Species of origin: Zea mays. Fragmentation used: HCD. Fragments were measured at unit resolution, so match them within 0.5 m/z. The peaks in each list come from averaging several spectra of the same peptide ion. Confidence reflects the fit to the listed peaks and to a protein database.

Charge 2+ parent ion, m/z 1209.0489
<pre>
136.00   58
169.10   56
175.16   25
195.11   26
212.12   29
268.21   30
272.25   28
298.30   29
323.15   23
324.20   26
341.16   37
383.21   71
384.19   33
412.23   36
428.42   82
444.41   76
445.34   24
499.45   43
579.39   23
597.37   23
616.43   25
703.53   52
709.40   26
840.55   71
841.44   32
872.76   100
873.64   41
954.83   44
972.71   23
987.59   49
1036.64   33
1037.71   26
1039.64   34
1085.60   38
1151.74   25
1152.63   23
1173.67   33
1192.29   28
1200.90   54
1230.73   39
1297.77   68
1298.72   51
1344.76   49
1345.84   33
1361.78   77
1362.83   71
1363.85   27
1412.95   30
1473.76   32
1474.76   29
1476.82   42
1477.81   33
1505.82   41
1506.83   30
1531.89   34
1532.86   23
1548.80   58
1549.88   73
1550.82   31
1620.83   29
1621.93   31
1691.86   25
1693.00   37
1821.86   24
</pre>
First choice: NPEANAEAFENGWFHSGDLGVR (prob. 99%)
Modified residues: none
Molecular formula: C106H149N31O35
Theoretical neutral mass: 2416.0832 Da
Matched intensity: 35%
What each peak is: 444.41 -> y4, 840.55 -> y8, 703.53 -> y7, 987.59 -> y9, 1344.76 -> y12, 1230.73 -> y11, 341.16 -> b3, 412.23 -> b4, 1345.84 -> y12 isotope, 1173.67 -> y10, 1473.76 -> y13, 841.44 -> y8 isotope, 1621.93 -> y14 isotope, 212.12 -> b2, 1474.76 -> y13 isotope, 1620.83 -> y14, 195.11 -> b2-NH3, 324.20 -> b3-NH3, 709.40 -> b7-NH3, 175.16 -> y1, 616.43 -> y6, 1691.86 -> y15, 445.34 -> y4 isotope, 597.37 -> b6, 323.15 -> b3-H2O, 579.39 -> b6-H2O